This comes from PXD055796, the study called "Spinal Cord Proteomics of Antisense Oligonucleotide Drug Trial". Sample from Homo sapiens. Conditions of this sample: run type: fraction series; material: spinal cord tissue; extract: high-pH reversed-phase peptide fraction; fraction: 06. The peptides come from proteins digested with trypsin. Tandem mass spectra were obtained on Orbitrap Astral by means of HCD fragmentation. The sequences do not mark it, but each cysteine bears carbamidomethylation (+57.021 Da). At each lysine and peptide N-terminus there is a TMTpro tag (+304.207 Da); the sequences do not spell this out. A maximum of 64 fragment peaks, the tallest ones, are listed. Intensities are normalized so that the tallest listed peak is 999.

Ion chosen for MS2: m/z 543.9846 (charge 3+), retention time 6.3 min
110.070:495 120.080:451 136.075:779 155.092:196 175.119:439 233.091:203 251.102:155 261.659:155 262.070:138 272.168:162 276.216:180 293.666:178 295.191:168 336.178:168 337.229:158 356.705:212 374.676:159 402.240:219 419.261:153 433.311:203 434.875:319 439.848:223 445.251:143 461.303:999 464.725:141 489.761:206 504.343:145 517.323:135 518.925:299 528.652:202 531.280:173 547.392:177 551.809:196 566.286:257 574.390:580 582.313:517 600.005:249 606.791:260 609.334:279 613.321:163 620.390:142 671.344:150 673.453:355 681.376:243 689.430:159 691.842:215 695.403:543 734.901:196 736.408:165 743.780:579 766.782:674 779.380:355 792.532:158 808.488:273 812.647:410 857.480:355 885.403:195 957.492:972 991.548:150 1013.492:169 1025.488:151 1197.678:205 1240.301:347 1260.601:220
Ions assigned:
461.303,b2
957.492,y8
574.390,b3
582.313,y5
110.070,imm(H)
120.080,imm(F)
175.119,y1
673.453,b4
681.376,y6
433.311,a2
445.251,y4
Proposed peptide: GVLVFEVHNGVR (confidence 0.99)
Modified residues: only the fixed ones
Chemical formula: C68[13C]7H121N19[15N]2O19
Calculated monoisotopic mass: 1628.9323 Da
Mass error: -0.2 ppm
Intensity explained: 30%
Protein's organism: Homo sapiens
Observed mass: 1628.932 Da